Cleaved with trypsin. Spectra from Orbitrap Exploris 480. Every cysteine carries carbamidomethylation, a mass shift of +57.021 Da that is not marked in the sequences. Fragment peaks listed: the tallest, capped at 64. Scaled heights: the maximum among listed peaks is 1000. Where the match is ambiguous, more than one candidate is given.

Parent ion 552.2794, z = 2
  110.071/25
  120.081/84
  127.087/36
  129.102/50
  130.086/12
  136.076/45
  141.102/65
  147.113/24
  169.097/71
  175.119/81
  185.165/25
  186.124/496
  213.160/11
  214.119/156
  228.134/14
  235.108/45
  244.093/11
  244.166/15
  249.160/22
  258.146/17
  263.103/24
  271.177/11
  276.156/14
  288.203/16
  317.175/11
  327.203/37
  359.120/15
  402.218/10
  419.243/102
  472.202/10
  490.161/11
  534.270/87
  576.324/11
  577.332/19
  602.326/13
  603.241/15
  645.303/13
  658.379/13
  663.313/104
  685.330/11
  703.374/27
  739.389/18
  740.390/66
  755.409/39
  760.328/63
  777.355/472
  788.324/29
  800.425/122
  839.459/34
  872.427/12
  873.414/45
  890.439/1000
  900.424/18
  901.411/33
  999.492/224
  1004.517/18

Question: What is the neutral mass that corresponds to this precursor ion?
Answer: Computed: 1102.544 Da. Method: (m/z − 1.00728) × 2.

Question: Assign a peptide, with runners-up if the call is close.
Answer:
  NVLNEDMIR (confidence 99%)

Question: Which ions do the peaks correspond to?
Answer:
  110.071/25 n/a
  120.081/84 n/a
  127.087/36 n/a
  129.102/50 n/a
  130.086/12 n/a
  136.076/45 n/a
  141.102/65 n/a
  147.113/24 n/a
  169.097/71 n/a
  175.119/81 y1
  185.165/25 VL-CO internal
  186.124/496 a2
  213.160/11 VL internal
  214.119/156 b2
  228.134/14 LN internal
  235.108/45 n/a
  244.093/11 NE internal
  244.166/15 n/a
  249.160/22 n/a
  258.146/17 n/a
  263.103/24 n/a
  271.177/11 y2-NH3
  276.156/14 n/a
  288.203/16 y2
  317.175/11 n/a
  327.203/37 b3
  359.120/15 NED internal
  402.218/10 y3-NH3
  419.243/102 y3
  472.202/10 LNED internal
  490.161/11 NEDM internal
  534.270/87 y4
  576.324/11 n/a
  577.332/19 n/a
  602.326/13 n/a
  603.241/15 n/a
  645.303/13 y5-H2O
  658.379/13 n/a
  663.313/104 y5
  685.330/11 n/a
  703.374/27 n/a
  739.389/18 n/a
  740.390/66 n/a
  755.409/39 n/a
  760.328/63 y6-NH3
  777.355/472 y6
  788.324/29 n/a
  800.425/122 n/a
  839.459/34 n/a
  872.427/12 y7-H2O
  873.414/45 y7-NH3
  890.439/1000 y7
  900.424/18 n/a
  901.411/33 n/a
  999.492/224 n/a
  1004.517/18 n/a

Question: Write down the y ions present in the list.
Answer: y1, y2, y3, y4, y5, y6 and y7.

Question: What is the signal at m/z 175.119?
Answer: You are looking at y1 at m/z 175.119, which corresponds to the last residue (R), charge 1+.

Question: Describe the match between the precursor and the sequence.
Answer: From the calculated m/z, 552.2793, an error of +0.1 ppm follows.

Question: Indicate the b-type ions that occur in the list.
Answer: b2 and b3.